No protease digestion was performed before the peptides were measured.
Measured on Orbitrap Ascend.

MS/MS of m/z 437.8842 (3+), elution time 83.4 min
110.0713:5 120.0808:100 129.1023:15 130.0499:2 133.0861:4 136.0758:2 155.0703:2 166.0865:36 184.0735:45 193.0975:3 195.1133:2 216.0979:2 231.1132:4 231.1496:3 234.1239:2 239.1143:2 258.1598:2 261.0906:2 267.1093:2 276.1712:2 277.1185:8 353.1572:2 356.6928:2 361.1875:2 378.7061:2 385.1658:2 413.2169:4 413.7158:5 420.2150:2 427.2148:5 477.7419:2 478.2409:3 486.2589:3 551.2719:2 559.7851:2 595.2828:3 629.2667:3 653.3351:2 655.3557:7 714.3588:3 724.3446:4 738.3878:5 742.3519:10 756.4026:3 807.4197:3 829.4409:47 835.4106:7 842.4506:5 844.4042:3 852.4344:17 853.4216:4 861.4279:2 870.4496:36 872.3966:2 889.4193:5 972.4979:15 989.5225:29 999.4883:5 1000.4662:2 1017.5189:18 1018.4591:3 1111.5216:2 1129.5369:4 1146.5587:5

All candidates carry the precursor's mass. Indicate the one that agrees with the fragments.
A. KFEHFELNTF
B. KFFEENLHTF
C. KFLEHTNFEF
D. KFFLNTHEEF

C

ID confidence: 99%
What each peak is:
immonium H	110.0713
immonium F	120.0808
y1	166.0865
internal-TN	216.0979
internal-HT	239.1143
b2-H2O	258.1598
internal-EH	267.1093
b2	276.1712
y2-H2O	277.1185
internal-HTN	353.1572
b6++	378.7061
b7-NH3++	427.2148
b5	655.3557
b6-H2O	738.3878
b6	756.4026
a7	842.4506
b7-H2O	852.4344
b7-NH3	853.4216
b7	870.4496
a8	989.5225
b8	1017.5189
y8-H2O	1018.4591
b9-NH3	1129.5369
b9	1146.5587